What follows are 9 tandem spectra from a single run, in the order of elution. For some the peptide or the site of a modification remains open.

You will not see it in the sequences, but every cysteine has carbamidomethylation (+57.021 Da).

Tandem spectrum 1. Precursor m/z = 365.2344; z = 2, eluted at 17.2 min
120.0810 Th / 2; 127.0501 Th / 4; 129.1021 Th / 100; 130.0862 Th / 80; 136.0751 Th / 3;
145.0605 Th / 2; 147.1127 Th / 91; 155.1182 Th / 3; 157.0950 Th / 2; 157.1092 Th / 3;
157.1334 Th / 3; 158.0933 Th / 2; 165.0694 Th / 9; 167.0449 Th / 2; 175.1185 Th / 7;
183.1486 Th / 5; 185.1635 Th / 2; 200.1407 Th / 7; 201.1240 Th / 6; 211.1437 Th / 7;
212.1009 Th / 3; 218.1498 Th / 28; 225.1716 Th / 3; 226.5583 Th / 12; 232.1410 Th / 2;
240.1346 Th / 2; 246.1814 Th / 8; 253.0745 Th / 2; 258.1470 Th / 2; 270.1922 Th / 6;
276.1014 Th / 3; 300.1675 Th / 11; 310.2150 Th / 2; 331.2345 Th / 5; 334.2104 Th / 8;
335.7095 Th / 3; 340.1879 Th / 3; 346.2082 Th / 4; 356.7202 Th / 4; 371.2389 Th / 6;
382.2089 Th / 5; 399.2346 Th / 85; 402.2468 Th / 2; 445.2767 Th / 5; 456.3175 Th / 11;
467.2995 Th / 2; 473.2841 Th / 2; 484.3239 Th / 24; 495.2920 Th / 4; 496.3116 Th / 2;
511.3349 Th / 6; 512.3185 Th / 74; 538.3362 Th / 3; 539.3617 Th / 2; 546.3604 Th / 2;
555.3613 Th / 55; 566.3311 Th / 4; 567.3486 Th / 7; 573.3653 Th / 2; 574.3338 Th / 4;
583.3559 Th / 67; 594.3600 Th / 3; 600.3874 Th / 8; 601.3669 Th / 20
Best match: unidentified

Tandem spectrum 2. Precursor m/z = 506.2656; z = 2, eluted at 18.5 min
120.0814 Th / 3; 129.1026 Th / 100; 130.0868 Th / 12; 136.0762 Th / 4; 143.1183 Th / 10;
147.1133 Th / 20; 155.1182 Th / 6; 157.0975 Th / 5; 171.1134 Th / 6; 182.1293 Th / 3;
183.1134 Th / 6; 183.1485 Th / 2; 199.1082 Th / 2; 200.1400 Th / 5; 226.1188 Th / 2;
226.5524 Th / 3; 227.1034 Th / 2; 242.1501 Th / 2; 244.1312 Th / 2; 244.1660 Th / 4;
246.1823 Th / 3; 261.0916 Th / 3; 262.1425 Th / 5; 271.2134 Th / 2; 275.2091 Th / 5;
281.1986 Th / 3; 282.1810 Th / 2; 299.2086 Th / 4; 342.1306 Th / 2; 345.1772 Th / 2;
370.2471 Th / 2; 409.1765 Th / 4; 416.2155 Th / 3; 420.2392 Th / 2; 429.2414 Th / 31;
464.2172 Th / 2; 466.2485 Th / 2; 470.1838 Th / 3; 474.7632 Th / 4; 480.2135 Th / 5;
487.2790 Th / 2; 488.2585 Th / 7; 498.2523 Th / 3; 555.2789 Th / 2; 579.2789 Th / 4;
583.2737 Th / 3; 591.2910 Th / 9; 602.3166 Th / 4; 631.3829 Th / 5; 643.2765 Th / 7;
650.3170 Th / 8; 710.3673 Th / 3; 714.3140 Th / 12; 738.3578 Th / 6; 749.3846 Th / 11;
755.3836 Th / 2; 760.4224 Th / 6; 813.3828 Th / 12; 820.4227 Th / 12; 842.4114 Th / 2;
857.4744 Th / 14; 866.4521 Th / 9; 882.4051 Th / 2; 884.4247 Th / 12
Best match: unidentified

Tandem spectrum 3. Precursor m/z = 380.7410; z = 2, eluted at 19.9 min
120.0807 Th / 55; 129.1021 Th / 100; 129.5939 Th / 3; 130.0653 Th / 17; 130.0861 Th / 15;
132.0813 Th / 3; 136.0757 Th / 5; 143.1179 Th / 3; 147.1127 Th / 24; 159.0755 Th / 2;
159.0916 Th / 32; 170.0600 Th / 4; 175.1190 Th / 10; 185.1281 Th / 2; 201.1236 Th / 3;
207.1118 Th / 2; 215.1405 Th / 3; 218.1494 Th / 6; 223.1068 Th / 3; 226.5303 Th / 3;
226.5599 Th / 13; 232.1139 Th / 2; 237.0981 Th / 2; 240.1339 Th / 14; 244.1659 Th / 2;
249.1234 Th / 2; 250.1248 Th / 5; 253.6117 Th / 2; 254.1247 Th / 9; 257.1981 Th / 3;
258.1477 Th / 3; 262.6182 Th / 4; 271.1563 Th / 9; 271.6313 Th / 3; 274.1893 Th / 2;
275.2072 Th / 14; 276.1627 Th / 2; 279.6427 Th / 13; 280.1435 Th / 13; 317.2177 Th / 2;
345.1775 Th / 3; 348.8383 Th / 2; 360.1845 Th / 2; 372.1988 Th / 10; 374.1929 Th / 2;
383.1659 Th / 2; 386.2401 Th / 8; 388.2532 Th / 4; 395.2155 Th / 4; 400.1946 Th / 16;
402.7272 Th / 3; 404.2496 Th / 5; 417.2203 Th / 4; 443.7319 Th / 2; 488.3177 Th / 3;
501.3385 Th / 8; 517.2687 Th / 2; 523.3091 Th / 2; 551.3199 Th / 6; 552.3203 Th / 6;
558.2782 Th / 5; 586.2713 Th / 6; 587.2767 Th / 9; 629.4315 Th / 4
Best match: MKIAVAK - probable, 90%
Formula: C34H65N9O8S | Explained intensity: 31%
Fragment matches: 147.1127 (y1+), 218.1494 (y2+), 317.2177 (y3+), 388.2532 (y4+), 501.3385 (y5+), 629.4315 (y6+), 129.1021 (y1-H2O+), 130.0861 (y1-NH3+), 201.1236 (y2-NH3+)
Probable second peptide in the scan: NREWFEKK (3+, m/z 379.53): 275.2072 (y2+), 400.1946 (b3+), 404.2496 (y3+), 551.3199 (y4+), 586.2713 (b4+)

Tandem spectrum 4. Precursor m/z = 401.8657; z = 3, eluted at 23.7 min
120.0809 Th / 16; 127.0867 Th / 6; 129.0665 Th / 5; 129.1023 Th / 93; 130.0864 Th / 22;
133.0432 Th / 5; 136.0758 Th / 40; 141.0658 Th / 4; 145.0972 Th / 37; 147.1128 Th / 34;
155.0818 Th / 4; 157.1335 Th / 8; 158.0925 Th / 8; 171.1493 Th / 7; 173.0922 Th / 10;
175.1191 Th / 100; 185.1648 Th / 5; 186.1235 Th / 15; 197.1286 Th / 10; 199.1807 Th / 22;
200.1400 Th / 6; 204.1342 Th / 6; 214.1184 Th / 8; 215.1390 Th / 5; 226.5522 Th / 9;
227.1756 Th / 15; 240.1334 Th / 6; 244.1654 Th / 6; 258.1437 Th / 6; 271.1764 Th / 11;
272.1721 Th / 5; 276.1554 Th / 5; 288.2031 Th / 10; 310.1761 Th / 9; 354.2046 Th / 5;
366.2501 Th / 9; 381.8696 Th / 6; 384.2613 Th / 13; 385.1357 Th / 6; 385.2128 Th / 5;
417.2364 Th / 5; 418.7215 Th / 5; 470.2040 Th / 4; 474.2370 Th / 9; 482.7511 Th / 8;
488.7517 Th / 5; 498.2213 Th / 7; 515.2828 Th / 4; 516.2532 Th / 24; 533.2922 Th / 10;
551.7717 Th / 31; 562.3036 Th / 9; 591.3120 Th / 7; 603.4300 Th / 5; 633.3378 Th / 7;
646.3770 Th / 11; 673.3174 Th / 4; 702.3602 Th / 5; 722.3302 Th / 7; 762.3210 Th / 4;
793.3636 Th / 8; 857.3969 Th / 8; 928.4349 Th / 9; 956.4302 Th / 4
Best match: TAIRYECYK - confident, 98%
Formula: C53H82N14O16S | Explained intensity: 39%
Fragment matches: 147.1128 (y1+), 310.1761 (y2+), 470.2040 (y3+), 516.2532 (y7++), 551.7717 (y8++), 173.0922 (b2+), 129.1023 (y1-H2O+), 130.0864 (y1-NH3+), 155.0818 (b2-H2O+), 145.0972 (a2+), 133.0432 (imm C(cam)), 136.0758 (imm Y)

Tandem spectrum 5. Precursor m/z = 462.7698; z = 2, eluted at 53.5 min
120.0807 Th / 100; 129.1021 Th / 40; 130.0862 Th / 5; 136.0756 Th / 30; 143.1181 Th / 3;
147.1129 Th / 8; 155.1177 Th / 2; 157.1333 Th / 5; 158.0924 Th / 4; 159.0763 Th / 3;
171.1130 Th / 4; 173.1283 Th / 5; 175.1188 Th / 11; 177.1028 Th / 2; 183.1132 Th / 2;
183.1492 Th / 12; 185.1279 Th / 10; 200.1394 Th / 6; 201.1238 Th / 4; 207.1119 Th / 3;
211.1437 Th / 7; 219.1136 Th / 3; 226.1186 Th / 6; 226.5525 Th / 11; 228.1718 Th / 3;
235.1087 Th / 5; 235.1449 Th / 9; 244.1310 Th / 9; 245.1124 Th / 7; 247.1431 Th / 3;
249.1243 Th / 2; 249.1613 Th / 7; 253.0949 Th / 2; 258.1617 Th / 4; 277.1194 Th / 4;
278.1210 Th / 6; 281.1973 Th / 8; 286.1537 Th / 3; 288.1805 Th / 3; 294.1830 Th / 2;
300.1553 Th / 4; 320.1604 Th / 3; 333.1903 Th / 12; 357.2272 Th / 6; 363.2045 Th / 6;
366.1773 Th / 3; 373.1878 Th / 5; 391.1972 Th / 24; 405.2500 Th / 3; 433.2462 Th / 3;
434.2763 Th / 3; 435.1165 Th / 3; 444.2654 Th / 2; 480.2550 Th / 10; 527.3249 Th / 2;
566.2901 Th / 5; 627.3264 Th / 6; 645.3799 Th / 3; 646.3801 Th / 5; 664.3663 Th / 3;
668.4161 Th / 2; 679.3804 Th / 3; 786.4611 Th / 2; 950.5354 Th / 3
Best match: not identified

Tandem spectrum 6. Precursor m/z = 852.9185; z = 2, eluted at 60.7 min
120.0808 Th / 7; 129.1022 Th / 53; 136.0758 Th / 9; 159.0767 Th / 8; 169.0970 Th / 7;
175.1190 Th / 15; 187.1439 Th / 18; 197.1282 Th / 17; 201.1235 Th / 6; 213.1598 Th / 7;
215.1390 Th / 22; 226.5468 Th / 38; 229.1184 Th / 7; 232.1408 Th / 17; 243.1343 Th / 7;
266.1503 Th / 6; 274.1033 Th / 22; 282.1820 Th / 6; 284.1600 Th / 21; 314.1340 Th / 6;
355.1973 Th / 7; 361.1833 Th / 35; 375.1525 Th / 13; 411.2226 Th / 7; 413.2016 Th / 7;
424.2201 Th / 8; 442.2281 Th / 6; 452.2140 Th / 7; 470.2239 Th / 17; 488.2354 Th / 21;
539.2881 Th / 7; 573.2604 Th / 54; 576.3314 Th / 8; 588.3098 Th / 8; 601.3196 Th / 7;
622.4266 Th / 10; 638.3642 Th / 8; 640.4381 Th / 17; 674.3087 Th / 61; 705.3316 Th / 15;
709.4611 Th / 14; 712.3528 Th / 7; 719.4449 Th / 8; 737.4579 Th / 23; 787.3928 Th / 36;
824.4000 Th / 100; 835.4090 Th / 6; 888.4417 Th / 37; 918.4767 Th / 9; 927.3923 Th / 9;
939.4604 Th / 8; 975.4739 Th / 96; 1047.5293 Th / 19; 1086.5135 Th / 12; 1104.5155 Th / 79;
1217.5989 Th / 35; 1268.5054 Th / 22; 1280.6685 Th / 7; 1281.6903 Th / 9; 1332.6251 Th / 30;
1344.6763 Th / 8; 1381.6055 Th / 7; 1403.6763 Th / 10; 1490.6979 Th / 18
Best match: no confident match

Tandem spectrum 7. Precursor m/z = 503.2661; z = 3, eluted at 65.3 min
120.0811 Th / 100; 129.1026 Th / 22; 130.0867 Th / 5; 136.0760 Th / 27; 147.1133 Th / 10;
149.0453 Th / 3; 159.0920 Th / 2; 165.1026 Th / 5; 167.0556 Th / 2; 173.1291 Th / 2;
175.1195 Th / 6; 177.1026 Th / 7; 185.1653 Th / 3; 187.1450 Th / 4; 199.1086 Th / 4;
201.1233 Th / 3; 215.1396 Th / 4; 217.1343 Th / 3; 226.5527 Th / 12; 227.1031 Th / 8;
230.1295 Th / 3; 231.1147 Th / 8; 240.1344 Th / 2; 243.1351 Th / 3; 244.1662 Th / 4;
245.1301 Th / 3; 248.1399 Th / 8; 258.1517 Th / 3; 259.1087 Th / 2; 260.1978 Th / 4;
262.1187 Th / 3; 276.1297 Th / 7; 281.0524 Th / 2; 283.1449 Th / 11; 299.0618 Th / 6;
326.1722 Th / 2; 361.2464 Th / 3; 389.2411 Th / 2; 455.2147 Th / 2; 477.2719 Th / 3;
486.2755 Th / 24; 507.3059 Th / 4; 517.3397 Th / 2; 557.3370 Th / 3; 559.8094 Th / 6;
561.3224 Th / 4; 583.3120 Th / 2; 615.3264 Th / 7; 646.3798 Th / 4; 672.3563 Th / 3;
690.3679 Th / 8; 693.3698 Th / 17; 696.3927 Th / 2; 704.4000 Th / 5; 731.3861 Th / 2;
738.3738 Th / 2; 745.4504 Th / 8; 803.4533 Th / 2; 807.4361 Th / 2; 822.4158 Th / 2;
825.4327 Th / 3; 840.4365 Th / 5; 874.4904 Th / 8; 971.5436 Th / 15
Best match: not identified

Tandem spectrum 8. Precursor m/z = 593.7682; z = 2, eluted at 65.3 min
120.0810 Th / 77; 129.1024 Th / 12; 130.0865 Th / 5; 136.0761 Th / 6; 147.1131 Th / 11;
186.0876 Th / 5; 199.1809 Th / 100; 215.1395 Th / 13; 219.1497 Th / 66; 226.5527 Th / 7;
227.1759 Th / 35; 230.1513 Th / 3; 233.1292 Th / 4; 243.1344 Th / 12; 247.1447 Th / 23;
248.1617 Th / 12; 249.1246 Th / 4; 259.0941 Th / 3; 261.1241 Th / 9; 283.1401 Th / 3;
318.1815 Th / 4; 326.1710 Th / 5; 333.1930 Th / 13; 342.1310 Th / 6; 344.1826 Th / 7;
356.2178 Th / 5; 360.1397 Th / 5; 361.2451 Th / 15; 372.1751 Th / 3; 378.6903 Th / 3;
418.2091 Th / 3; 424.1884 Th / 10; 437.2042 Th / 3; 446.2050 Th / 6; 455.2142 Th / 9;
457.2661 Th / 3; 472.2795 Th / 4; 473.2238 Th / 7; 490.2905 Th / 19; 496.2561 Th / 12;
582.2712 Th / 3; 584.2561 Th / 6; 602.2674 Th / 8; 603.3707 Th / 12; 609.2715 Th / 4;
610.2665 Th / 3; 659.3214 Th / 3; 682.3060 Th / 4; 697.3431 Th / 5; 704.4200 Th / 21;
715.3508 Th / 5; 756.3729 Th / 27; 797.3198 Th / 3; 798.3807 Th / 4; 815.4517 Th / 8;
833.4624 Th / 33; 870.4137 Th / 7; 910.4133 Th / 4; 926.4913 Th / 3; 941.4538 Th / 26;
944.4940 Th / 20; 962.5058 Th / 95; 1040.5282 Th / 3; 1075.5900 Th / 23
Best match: EFLDGFDESK - possible, 45%
Fragment matches: 147.1131 (y1+), 682.3060 (y6+), 797.3198 (y7+), 910.4133 (y8+), 129.1024 (y1-H2O+), 130.0865 (y1-NH3+), 249.1246 (a2+), 120.0810 (imm F)
Probable second peptide in the scan: FVANPYYWK (2+, m/z 594.30): 247.1447 (b2+), 318.1815 (b3+), 333.1930 (y2+), 496.2561 (y3+), 659.3214 (y4+), 756.3729 (y5+), 870.4137 (y6+), 941.4538 (y7+)

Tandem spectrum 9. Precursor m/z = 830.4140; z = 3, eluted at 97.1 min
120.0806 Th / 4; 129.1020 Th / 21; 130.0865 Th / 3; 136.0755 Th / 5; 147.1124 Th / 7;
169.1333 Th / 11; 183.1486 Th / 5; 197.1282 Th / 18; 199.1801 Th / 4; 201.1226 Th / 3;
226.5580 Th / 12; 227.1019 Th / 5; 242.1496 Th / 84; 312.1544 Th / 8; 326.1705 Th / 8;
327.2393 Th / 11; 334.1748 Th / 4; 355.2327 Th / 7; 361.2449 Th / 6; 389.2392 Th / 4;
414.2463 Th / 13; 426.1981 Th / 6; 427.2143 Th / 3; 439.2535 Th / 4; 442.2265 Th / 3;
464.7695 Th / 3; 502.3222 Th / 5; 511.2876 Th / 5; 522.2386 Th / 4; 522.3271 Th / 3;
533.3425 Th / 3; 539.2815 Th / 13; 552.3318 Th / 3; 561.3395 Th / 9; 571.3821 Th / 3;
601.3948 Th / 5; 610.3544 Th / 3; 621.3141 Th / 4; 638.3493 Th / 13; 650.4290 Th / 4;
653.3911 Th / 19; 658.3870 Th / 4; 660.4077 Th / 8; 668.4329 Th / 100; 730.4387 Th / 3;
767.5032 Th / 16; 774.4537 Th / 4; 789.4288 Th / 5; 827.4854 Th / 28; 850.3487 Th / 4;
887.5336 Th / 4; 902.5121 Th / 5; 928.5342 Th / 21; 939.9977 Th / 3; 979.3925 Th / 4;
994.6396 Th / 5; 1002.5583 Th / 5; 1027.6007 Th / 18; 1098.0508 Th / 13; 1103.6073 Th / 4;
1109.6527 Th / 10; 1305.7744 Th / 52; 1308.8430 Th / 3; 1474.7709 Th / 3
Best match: AEPLAFNVNASCANGALMLDIAAR - possible, 60%
Fragment matches: 658.3870 (y6+), 789.4288 (y7+), 902.5121 (y8+), 120.0806 (imm F)

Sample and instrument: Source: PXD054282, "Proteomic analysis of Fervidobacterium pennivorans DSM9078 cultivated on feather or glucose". Sample from Fervidobacterium pennivorans DSM 9078. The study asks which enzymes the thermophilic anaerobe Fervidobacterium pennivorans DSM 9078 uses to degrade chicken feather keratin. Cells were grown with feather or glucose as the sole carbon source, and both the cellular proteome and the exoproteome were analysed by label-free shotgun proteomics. Experimental condition: strain: DSM 9078; genome: CP003260. Protein digestion was performed with trypsin. Data acquired on Orbitrap Exploris 480.